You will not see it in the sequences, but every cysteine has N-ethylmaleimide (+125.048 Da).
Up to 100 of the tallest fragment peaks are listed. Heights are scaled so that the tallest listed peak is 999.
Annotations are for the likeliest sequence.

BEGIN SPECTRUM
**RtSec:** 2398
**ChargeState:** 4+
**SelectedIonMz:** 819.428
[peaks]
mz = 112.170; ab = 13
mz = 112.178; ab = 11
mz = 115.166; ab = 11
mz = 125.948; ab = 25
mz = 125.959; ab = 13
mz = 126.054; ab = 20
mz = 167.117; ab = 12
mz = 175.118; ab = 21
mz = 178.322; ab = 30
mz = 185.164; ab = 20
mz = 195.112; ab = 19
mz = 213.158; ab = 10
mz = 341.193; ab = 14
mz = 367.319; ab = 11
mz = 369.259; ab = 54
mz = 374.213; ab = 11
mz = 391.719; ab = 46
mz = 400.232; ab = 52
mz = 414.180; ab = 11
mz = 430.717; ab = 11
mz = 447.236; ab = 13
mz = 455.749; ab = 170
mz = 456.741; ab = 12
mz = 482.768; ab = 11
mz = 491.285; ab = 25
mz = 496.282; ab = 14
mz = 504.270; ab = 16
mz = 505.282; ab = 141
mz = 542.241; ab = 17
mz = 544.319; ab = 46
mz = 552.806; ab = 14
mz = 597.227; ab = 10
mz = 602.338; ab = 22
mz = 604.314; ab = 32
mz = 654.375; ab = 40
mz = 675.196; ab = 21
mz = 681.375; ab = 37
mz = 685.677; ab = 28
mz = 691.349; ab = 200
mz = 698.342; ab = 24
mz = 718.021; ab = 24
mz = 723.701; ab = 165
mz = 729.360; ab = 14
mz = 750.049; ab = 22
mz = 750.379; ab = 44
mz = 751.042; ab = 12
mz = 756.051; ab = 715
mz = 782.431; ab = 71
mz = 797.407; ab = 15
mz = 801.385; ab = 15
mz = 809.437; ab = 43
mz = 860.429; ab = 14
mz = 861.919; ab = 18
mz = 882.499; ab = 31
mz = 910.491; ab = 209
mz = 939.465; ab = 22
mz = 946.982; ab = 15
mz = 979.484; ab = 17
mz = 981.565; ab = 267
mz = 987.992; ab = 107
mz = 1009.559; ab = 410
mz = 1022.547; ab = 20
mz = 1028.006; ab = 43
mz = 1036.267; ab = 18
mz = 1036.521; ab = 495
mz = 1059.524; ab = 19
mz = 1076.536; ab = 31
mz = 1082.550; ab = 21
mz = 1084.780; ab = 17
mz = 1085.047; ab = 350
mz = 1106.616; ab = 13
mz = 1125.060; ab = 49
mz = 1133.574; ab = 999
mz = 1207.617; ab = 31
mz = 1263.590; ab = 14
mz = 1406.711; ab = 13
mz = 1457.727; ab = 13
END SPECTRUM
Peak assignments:
* 175.118 = y1 +R
* 374.213 = y3 +AQ
* 544.319 = y5 +GL
* 681.375 = y6 +H
* 341.193 = y6^2
* 809.437 = y7 +Q
* 1022.547 = y9 +NV
* 1207.617 = y11 +GQ
* 604.314 = y11^2
* 1406.711 = y13 +AQ
* 939.465 = y17^2
* 987.992 = y18^2 +P
* 1036.521 = y19^2 +P
* 691.349 = y19^3
* 1085.047 = y20^2 +P
* 723.701 = y20^3
* 1133.574 = y21^2 +P
* 756.051 = y21^3
* 213.158 = b2 +LV
* 369.259 = b3 +R
* 654.375 = b6 +PGM
* 782.431 = b7 +Q
* 391.719 = b7^2
* 910.491 = b8 +Q
* 455.749 = b8^2
* 1009.559 = b9 +V
* 505.282 = b9^2
* 1106.616 = b10 +P
* 602.338 = b11^2 +P
* 979.484 = y18-NH3^2
* 1028.006 = y19-NH3^2
* 1076.536 = y20-NH3^2
* 1125.060 = y21-NH3^2
* 447.236 = b8-NH3^2
* 496.282 = b9-H2O^2
* 185.164 = a2
* 882.499 = a8
* 981.565 = a9
* 167.117 = int. PP-CO
* 195.112 = int. PP
* 414.180 = int. PGMQ
* 542.241 = int. PGMQQ
What it could be:
1. LVRPGMQQVPPPPSQQQAQGQNVQHGLAQR: 99%
Mods: none
Chemical formula: C139H228N48O42S
Calculated monoisotopic mass: 3273.6901 Da
Share of listed intensity explained: 89%
Protein's organism: Rhodotorula toruloides
Measured neutral mass: 3273.683 Da
Residues the ladder does not order: L1-V2, P4-M6, S14-Q17, A18-Q19, G20-Q21, N22-V23, G26-L27, A28-Q29

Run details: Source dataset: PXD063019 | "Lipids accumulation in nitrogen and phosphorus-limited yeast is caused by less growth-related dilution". The study's record names Yarrowia lipolytica and Rhodotorula toruloides. Proteins were proteolysed with trypsin. The method of fragmentation was HCD.